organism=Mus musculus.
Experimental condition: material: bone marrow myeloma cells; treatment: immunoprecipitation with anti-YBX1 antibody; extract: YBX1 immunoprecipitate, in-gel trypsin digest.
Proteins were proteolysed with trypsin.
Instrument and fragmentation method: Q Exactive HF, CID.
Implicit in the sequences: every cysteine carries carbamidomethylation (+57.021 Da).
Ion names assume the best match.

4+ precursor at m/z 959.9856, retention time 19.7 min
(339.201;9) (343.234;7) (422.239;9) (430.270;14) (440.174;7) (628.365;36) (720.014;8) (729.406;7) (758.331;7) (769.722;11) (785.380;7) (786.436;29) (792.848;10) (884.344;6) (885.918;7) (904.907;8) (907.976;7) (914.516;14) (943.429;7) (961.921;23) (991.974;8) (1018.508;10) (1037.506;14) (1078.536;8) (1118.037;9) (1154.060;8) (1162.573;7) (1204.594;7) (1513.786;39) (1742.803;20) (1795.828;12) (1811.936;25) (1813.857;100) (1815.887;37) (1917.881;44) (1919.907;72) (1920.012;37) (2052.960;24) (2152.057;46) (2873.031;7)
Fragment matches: 1813.857 b18, 2152.057 b22, 1513.786 y15, 628.365 y6, 786.436 y8, 2052.960 b21, 1742.803 b17, 430.270 y4, 1795.828 b18-H2O, 339.201 internal PAAV, 1118.037 b23-H2O++, 1154.060 b24-NH3++, 343.234 y3, 1162.573 b24++, 729.406 y7
Peptide candidates:
* [Carbamyl]-TKPMASVSNAHTSSTQAAPAAVTAPTLSSNQGTPTSPVK - very low